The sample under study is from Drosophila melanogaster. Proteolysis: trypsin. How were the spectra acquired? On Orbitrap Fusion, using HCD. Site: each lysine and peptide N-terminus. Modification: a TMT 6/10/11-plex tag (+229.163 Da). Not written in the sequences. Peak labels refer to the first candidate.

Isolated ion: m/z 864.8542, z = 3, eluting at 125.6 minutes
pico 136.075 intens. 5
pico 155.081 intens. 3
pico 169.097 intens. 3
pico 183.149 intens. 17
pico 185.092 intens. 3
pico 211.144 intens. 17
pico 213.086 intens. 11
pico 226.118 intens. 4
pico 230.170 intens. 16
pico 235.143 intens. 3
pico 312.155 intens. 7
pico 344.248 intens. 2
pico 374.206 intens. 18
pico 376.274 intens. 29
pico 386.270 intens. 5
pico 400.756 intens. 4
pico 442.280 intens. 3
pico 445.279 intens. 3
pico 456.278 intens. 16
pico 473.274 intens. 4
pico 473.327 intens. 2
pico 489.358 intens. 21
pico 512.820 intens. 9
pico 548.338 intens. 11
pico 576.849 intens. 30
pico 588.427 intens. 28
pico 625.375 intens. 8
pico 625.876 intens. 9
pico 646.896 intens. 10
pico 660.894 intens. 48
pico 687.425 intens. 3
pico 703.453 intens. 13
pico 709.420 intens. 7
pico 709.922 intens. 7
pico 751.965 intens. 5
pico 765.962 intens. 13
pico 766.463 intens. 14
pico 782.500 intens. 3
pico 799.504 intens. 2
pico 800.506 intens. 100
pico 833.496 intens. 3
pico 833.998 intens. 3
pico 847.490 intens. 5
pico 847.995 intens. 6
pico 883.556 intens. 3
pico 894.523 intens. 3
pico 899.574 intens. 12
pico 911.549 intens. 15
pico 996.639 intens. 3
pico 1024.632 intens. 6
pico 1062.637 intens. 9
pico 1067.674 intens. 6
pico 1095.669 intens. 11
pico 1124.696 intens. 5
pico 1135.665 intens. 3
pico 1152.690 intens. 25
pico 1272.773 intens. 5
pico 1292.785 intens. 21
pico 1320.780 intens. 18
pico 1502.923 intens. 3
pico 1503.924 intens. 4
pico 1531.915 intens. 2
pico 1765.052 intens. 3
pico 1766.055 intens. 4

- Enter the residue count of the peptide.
  Residues: 20.

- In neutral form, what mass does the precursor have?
  The expression (m/z − 1.00728) × 3 evaluates to 2591.541 Da.

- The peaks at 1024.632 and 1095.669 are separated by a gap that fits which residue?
  The gap is 71.037, which matches alanine (A), residue mass 71.037.

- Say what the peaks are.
  376.274 is y1 +K | 489.358 is y2 +L | 588.427 is y3 +V | 703.453 is y4 +D | 800.506 is y5 +P | 400.756 is y5++ | 899.574 is y6 +V | 1062.637 is y7 +Y | 1272.773 is y9 +PI | 386.270 is b1 +R | 782.500 is b5 | 911.549 is b6 +E | 456.278 is b6++ | 1024.632 is b7 +I | 512.820 is b7++ | 1095.669 is b8 +A | 548.338 is b8++ | 1152.690 is b9 +G | 576.849 is b9++ | 625.375 is b10++ +P | 1320.780 is b11 +A | 660.894 is b11++ | 709.420 is b12++ +P | 765.962 is b13++ +I | 847.490 is b14++ +Y | 894.523 is b6-NH3 | 1135.665 is b9-NH3 | 883.556 is a6 | 996.639 is a7 | 1067.674 is a8 | 1124.696 is a9 | 1292.785 is a11 | 155.081 is int. GP | 169.097 is int. PA | 183.149 is int. PI-CO | 185.092 is int. PS | 211.144 is int. PI | 213.086 is int. PD | 226.118 is int. AGP | 312.155 is int. VPD | 374.206 is int. PIY | 473.274 is int. PIYV | 136.075 is immonium Y | 230.170 is tag ion | 625.876 is b10++ M+1 | 709.922 is b12++ M+1 | 766.463 is b13++ M+1 | 847.995 is b14++ M+1

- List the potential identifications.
  RPSIVEIAGPAPIYVPDVLK
Est. probability: 99%